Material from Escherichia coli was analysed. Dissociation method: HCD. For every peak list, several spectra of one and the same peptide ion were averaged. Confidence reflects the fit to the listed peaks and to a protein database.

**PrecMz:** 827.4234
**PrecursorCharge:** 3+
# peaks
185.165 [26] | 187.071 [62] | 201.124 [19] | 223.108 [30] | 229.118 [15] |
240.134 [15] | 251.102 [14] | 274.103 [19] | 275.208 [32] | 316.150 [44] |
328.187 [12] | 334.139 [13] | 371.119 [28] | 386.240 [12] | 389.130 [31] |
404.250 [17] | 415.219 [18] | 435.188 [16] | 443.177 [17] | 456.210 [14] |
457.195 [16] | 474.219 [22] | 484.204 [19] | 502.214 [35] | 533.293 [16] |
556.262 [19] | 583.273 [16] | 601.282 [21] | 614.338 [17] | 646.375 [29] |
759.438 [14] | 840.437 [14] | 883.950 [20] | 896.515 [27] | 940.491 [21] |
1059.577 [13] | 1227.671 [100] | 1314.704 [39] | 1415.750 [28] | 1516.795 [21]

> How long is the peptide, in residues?
Residue count: 22.

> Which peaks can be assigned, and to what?
275.208 = y2 +KK; 404.250 = y3 +E; 533.293 = y4 +E; 646.375 = y5 +L; 896.515 = y7 +HI; 1059.577 = y8 +Y; 1227.671 = y10 +PA; 614.338 = y10 2+; 1314.704 = y11 +S; 1415.750 = y12 +T; 1516.795 = y13 +T; 840.437 = y14 2+ +Y; 883.950 = y15 2+ +S; 940.491 = y16 2+ +L; 187.071 = b2 +GE; 274.103 = b3 +S; 389.130 = b4 +D; 502.214 = b5 +L; 601.282 = b6 +V; 386.240 = y3-H2O; 371.119 = b4-H2O; 484.204 = b5-H2O; 583.273 = b6-H2O; 474.219 = a5; 201.124 = internal-LS; 223.108 = internal-SY-CO; 229.118 = internal-DL; 251.102 = internal-SY; 316.150 = internal-SDL; 328.187 = internal-DLV; 415.219 = internal-SDLV

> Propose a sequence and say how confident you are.
GESDLVLSYTTSPAYHILEEKK
Match confidence: 99%
Next best: none found

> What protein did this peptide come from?
Thiamine-binding periplasmic protein (thiB, P31550), residues 207 to 228.